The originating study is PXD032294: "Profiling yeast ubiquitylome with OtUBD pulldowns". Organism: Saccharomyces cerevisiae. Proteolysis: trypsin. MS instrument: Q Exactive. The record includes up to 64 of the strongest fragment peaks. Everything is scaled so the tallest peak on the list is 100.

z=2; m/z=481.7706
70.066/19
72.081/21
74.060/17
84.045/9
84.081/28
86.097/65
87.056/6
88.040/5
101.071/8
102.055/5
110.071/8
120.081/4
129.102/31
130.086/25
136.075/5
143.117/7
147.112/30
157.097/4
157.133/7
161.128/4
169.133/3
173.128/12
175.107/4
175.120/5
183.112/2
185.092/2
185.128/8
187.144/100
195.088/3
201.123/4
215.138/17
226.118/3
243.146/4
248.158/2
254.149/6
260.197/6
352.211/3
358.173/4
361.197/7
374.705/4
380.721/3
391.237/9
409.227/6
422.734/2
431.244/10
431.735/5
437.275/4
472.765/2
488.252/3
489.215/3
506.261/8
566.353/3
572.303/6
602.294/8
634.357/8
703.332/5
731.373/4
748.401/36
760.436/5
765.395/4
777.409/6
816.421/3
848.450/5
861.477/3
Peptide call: TLNKDMLK, 99%
Modified residues: none
Formula: C41H75N11O13S
Theoretical neutral mass: 961.5267 Da
Mass error: -0.0 ppm
Share of listed intensity explained: 67%
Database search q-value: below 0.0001
Species: Saccharomyces cerevisiae
Order taken from the database: none
Marked peaks:
70.066/19 <?>
72.081/21 <?>
74.060/17 <a1>
84.045/9 <?>
84.081/28 <K-17 immonium>
86.097/65 <L/I immonium>
87.056/6 <N immonium>
88.040/5 <D immonium>
101.071/8 <?>
102.055/5 <?>
110.071/8 <?>
120.081/4 <?>
129.102/31 <y1-18>
130.086/25 <y1-17>
136.075/5 <?>
143.117/7 <?>
147.112/30 <y1>
157.097/4 <?>
157.133/7 <?>
161.128/4 <?>
169.133/3 <?>
173.128/12 <?>
175.107/4 <?>
175.120/5 <?>
183.112/2 <?>
185.092/2 <?>
185.128/8 <?>
187.144/100 <a2>
195.088/3 <?>
201.123/4 <?>
215.138/17 <b2>
226.118/3 <?>
243.146/4 <internal NK>
248.158/2 <?>
254.149/6 <?>
260.197/6 <y2>
352.211/3 <?>
358.173/4 <internal NKD>
361.197/7 <?>
374.705/4 <y6^2>
380.721/3 <?>
391.237/9 <y3>
409.227/6 <?>
422.734/2 <y7-17^2>
431.244/10 <y7^2>
431.735/5 <?>
437.275/4 <?>
472.765/2 <precursor-18^2>
488.252/3 <y4-18>
489.215/3 <internal NKDM>
506.261/8 <y4>
566.353/3 <?>
572.303/6 <b5>
602.294/8 <?>
634.357/8 <y5>
703.332/5 <b6>
731.373/4 <y6-17>
748.401/36 <y6>
760.436/5 <?>
765.395/4 <?>
777.409/6 <?>
816.421/3 <b7>
848.450/5 <?>
861.477/3 <y7>